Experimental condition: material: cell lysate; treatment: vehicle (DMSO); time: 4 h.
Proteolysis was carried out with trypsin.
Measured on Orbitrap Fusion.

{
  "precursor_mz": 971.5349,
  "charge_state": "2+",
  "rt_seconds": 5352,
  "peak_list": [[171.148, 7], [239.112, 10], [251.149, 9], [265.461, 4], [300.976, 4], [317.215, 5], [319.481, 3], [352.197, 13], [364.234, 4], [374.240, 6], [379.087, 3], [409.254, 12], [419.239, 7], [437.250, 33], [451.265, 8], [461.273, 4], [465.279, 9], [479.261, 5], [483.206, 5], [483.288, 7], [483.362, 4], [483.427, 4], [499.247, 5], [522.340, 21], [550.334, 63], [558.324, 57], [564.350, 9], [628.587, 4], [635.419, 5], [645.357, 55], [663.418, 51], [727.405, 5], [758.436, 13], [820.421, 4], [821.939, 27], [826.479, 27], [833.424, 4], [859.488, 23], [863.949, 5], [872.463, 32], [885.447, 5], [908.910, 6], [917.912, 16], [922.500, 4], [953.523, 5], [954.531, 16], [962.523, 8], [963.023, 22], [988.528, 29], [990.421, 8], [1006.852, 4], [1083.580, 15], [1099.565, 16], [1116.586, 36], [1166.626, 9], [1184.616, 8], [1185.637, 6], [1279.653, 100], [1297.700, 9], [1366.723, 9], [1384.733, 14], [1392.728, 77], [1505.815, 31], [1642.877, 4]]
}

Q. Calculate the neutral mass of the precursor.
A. 1941.055 Da, which is the difference m/z − 1.00728 multiplied by 2.

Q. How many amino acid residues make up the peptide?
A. The peptide has 18 residues.

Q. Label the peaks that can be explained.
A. 317.215 y3+ | 374.240 y4+ | 461.273 y5+ | 558.324 y6+ | 645.357 y7+ | 758.436 y8+ | 859.488 y9+ | 988.528 y10+ | 1116.586 y11+ | 1279.653 y12+ | 1392.728 y13+ | 1505.815 y14+ | 1642.877 y15+ | 821.939 y15++ | 872.463 y16++ | 437.250 b4+ | 550.334 b5+ | 663.418 b6+ | 826.479 b7+ | 954.531 b8+ | 1083.580 b9+ | 1184.616 b10+ | 1297.700 b11+ | 1384.733 b12+ | 1099.565 y11-NH3+ | 863.949 y16-NH3++ | 419.239 b4-H2O+ | 1166.626 b10-H2O+ | 1366.723 b12-H2O+ | 833.424 b16-NH3++ | 171.148 a2+ | 409.254 a4+ | 522.340 a5+ | 635.419 a6+ | 962.523 prec-H2O++ | 963.023 prec-NH3++ | 239.112 int TH | 251.149 int HL | 352.197 int THL | 364.234 int HLL | 451.265 int VTHL | 465.279 int THLL

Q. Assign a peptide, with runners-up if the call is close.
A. VVTHLLYQETISPSGGIK
Conf.: high, 99%

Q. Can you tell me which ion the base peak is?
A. m/z 1279.653 is assigned as y12+, that is, the last 12 residues (YQETISPSGGIK), charge 1+.